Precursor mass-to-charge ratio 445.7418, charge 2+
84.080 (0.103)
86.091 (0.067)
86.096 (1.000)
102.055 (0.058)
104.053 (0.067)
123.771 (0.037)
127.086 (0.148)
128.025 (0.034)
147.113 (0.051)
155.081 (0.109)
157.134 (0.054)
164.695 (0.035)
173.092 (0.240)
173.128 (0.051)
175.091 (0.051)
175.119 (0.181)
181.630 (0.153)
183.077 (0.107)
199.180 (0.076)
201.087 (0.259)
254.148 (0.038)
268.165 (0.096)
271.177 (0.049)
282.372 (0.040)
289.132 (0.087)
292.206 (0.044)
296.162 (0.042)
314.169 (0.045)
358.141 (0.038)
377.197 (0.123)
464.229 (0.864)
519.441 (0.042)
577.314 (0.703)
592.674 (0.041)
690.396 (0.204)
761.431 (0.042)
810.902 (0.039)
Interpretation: EAILSAMR (secure, 99%)
Modified residues: none
Elemental formula: C37H67N11O12S
Share of listed intensity explained: 74%
Bonds covered: 6 of 7
Measured neutral mass: 889.469 Da
Fragment ions:
86.096 imm(L/I)
102.055 a1
104.053 imm(M)
173.092 a2
175.119 y1
183.077 b2-H2O
201.087 b2
289.132 y2-NH3
296.162 b3-H2O
314.169 b3
377.197 y3
464.229 y4
577.314 y5
690.396 y6
761.431 y7

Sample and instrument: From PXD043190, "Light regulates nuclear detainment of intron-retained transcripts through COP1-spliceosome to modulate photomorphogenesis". Species of origin: Arabidopsis thaliana. Digestion was done with trypsin. Instrument = Orbitrap Fusion; fragmentation = HCD.